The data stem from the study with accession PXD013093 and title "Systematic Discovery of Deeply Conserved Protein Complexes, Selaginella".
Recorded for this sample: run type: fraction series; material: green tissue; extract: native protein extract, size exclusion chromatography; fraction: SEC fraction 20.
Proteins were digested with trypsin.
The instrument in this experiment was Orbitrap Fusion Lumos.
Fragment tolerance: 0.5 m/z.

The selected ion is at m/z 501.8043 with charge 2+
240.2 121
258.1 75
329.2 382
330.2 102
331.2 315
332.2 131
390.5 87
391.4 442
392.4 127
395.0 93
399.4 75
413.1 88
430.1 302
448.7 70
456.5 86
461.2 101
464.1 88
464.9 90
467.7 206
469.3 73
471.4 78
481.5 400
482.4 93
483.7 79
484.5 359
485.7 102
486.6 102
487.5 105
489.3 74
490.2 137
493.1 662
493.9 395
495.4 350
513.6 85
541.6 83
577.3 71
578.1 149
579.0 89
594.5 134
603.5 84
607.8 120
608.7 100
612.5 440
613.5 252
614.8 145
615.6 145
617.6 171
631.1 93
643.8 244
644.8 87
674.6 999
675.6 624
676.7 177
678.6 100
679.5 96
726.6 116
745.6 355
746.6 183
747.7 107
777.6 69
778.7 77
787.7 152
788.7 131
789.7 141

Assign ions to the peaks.
y6 = 674.6; precursor-H2O++ = 493.1; y3 = 391.4; b7 = 612.5; b6-H2O = 481.5; b4 = 329.2; y7 = 745.6; y8++ = 430.1; y7 iso1 = 746.6; y5 = 617.6; b7-H2O = 594.5; y3 iso1 = 392.4; b3-H2O = 240.2; b6-H2O iso1 = 482.4; a6 = 471.4; b3 = 258.1

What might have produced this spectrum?
GSLAGLLPFK
Confidence: 98%

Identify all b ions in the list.
b3, b4 and b7.

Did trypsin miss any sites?
There are none.